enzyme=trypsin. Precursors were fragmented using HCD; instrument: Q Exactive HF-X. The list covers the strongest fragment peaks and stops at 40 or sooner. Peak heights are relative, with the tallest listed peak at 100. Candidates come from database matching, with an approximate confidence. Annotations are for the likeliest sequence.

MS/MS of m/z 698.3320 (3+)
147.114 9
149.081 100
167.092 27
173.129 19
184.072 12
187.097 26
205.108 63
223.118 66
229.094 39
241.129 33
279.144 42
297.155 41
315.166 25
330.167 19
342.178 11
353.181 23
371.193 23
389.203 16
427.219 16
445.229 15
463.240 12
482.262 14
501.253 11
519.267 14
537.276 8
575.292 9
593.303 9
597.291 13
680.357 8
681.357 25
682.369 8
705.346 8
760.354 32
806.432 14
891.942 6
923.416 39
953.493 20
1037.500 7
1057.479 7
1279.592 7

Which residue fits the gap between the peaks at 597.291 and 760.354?
The peaks are 163.063 apart, matching tyrosine (Y) with residue mass 163.063.

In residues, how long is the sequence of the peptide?
Peptide length = 17 residues.

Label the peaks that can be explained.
{"147.114": "y1", "482.262": "y4", "597.291": "y5", "760.354": "y6", "923.416": "y7", "1279.592": "y10", "229.094": "b2", "342.178": "b3"}

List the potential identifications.
NNITDKQENIYYDTFSK
P(correct): 99%
Lower-ranked matches: none in contention

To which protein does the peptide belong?
Succinyl-CoA ligase, putative (PF3D7_1437700, Q8IL89), residues 766 to 782.

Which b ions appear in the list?
b2 and b3.